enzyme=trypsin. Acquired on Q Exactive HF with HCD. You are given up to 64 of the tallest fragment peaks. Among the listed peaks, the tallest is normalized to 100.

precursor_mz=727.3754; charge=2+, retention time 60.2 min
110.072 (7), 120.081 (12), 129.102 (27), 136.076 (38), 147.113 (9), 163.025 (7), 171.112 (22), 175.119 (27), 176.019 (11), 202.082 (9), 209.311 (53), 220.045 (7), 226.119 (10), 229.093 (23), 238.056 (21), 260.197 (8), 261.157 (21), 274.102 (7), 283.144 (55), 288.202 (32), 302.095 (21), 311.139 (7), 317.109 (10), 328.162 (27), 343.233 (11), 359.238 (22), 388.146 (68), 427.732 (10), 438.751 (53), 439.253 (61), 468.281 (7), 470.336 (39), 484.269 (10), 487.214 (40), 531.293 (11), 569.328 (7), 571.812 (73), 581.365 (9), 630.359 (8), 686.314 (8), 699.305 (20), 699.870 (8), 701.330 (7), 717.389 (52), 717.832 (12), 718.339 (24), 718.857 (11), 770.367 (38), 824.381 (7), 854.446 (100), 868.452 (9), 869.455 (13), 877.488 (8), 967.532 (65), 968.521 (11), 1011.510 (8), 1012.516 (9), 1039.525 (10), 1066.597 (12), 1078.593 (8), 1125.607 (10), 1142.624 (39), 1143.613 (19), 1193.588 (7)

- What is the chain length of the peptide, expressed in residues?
  Residues: 14.

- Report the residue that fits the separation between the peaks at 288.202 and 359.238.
  Difference 71.036, in line with alanine (A) (residue mass 71.037).

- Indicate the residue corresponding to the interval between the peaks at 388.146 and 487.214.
  Gap 99.068: valine (V), residue mass 99.068.

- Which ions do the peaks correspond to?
  - 110.072: imm. H
- 175.119: y1
- 202.082: b2
- 274.102: internal-SDA
- 288.202: y2
- 317.109: b3
- 359.238: y3
- 388.146: b4
- 427.732: y8 2+
- 484.269: y9 2+
- 487.214: b5
- 531.293: y5
- 569.328: y11 2+
- 630.359: y6
- 717.389: y7
- 718.857: prec-NH3 2+
- 824.381: b8
- 854.446: y8
- 967.532: y9
- 1066.597: y10

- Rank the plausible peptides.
  NSDAVIHSVGDAIR, probability 0.99

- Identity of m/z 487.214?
  m/z 487.214 corresponds to b5, i.e. the first 5 residues (NSDAV), charge 1+.

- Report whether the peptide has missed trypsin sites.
  The peptide contains none.

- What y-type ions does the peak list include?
  y1, y2, y3, y5, y6, y7, y8, y9, y10 and y11.

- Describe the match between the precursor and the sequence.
  Calculation gives m/z 727.3733, hence an error of +2.8 ppm.